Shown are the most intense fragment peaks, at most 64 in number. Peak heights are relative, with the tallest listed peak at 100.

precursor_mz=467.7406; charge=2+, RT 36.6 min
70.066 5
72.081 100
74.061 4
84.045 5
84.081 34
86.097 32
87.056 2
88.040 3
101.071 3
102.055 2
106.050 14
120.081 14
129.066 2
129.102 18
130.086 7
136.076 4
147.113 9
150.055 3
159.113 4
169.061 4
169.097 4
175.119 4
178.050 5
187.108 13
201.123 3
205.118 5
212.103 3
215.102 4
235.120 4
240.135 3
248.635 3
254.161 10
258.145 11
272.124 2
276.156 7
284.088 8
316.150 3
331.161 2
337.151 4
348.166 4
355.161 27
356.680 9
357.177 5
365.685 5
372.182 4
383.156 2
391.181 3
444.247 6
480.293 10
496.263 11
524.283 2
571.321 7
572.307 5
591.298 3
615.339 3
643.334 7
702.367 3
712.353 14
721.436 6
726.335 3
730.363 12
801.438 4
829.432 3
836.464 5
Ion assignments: {"y1 +S": 106.050, "y2 +V": 205.118, "b2 +RP": 254.161, "b4 +NQ": 496.263, "b4++": 248.635, "b5 +F": 643.334, "b6 +S": 730.363, "b6++": 365.685, "b7 +V": 829.432, "y1-H2O": 88.040, "y2-H2O": 187.108, "b6-H2O": 712.353, "b6-H2O++": 356.680, "a5": 615.339, "a6": 702.367, "a7": 801.438, "PN internal": 212.103, "P immonium": 70.066, "V immonium": 72.081, "Q-NH3 immonium": 84.045, "N immonium": 87.056, "Q immonium": 101.071, "F immonium": 120.081}
Best candidate: RPNQFSVS (confidence 95%)
PTMs: none
Formula: C40H63N13O13
Intensity explained: 47%
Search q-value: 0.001
Protein match: Putative outer membrane protein (PBR_0535, D8DZS0)
Location: 522-529
Organism: Segatella baroniae
Termini: one end was not made by the enzyme

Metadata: Species sampled: Segatella baroniae B14. Conditions of this sample: strain: B14; material: cells; medium: M2-B. Digestion protease: trypsin. Setup: Q Exactive HF, HCD.